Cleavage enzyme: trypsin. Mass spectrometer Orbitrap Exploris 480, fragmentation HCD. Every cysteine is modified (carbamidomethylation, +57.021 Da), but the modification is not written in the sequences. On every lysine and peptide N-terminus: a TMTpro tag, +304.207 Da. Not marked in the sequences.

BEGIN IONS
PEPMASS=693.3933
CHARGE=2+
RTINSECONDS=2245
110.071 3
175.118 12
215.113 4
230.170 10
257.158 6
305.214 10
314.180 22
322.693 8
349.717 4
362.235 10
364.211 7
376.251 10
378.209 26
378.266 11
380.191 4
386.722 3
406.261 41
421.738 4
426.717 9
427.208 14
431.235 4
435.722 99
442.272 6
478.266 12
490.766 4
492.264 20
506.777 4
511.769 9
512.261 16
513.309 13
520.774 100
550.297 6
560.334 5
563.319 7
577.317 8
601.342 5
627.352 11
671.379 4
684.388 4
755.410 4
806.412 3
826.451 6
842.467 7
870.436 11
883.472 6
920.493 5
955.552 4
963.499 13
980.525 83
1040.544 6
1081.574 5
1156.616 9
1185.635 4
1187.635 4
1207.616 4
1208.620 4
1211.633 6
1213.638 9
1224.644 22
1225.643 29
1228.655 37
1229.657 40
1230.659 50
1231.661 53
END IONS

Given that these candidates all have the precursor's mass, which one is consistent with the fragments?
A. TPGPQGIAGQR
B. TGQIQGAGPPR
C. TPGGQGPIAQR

TPGPQGIAGQR, labeled A.

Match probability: 99%
Peak annotations: 980.525 y10; 406.261 b1; 963.499 y10-17; 175.118 y1; 378.266 a1; 305.214 cleaved tag; 842.467 b6; 826.451 y8; 883.472 y9; 550.297 internal-PGPQGI; 560.334 b3; 601.342 y6; 684.388 precursor-18^2; 490.766 y10^2; 431.235 y4; 955.552 b7; 380.191 internal-PGPQ